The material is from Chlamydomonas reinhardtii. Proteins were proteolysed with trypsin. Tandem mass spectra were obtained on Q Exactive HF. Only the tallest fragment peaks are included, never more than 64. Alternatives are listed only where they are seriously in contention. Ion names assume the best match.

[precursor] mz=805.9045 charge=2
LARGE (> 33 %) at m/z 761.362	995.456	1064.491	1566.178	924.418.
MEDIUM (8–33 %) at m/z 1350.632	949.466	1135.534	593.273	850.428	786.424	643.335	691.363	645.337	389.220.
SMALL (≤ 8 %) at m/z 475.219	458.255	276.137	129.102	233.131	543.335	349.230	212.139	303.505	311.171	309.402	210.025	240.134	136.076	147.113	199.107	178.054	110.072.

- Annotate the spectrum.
  y1 +K 147.113 | y5 593.273 | y7 +PA 761.362 | y8 +Y 924.418 | y9 +A 995.456 | b2 +M(+15.99)K 276.137 | b3 +L 389.220 | y1-H2O 129.102 | b2-CH4SO 212.139 | imm(Y) 136.076

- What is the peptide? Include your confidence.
  M(+15.99)KLNIAYPATGC(+57.02)QK
Estimated confidence: near certain

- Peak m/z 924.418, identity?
  The ion y8 accounts for m/z 924.418: the last 8 residues (YPATGCQK), charge 1+.

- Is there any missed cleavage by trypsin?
  Number missed: 1, directly after K2.

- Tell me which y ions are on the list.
  y1, y5, y7, y8 and y9.

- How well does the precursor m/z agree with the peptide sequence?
  m/z calculated: 805.9051. Resulting error: -0.7 ppm.